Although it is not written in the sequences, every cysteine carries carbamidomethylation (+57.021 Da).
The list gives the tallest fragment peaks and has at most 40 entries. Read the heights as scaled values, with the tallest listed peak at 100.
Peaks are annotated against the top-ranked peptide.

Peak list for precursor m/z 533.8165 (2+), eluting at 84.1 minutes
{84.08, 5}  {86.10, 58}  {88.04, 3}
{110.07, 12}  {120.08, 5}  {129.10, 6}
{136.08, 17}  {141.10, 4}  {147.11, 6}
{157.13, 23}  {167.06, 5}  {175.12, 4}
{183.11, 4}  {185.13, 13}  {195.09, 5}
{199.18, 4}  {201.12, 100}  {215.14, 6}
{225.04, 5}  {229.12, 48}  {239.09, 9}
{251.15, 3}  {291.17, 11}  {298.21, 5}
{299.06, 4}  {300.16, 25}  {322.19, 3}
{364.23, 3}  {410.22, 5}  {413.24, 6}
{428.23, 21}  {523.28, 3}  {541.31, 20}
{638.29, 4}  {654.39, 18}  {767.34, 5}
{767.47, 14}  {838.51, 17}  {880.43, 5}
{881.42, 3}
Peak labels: y1 +K (147.11) | y3 +GS (291.17) | y4 +H (428.23) | y5 +L (541.31) | y6 +I (654.39) | y7 +L (767.47) | y8 +A (838.51) | b2 +DL (229.12) | b3 +A (300.16) | b4 +L (413.24) | y1-H2O (129.10) | y4-H2O (410.22) | a1 (88.04) | a2 (201.12) | LA-CO internal (157.13) | LA internal (185.13) | HG internal (195.09) | LH internal (251.15) | LAL internal (298.21) | ILH internal (364.23) | immonium K-NH3 (84.08) | immonium L/I (86.10) | immonium H (110.07)
Putative IDs: {"DLALILHGSK": "99%"}
Modified residues: none
Chemical formula: C48H83N13O14
Theoretical neutral mass: 1065.6182 Da
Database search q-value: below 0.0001
Precursor neutral mass: 1065.618 Da
Order not fixed by the main ion series: D1-L2, G8-S9

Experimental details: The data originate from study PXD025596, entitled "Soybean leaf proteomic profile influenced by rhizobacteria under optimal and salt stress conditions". The sample is from Glycine max. The sample: material: leaf; setting: growth chamber, vermiculite; time: 28 days after planting. The sample was digested using trypsin. The mass spectrometer used for acquisition was Q Exactive HF.